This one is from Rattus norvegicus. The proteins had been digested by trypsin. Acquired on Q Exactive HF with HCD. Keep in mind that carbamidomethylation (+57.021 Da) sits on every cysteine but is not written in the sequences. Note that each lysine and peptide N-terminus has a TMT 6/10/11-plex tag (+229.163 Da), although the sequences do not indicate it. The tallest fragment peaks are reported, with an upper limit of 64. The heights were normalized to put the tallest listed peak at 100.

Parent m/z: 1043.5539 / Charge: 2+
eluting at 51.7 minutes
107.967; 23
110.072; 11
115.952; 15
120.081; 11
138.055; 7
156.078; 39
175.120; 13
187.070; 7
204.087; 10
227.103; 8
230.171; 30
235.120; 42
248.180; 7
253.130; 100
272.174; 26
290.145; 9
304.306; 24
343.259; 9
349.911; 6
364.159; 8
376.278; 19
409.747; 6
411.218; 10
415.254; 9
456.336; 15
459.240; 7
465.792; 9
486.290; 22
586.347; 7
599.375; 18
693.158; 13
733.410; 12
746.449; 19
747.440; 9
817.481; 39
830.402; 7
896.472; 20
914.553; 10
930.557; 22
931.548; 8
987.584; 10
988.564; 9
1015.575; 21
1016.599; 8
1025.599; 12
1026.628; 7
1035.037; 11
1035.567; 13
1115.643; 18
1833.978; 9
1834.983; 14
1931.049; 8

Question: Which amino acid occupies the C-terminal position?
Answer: Histidine (H)

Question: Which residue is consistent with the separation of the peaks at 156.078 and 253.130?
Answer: Gap 97.052: proline (P), residue mass 97.053.

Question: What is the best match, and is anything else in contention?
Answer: NAALFALGQFSENLQPH [99%]

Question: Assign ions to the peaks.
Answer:
110.07,imm(H)
120.08,imm(F)
156.08,y1
230.17,tag ion
235.12,y2-H2O
253.13,y2
364.16,y3-NH3
415.25,b2
486.29,b3
599.38,b4
746.45,b5
817.48,b6
930.56,b7
987.58,b8
1035.04,parent-NH3²⁺
1115.64,b9
1833.98,b15
1834.98,b15 13C
1931.05,b16

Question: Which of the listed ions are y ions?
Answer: y1 and y2.

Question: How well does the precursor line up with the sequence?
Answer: We calculate m/z 1043.5496, so the error is +4.1 ppm.

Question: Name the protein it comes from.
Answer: Importin 4 (Predicted), isoform CRA_b (Ipo4, A6KH24), residues 412 to 428 (other genes whose proteins hold it: 1).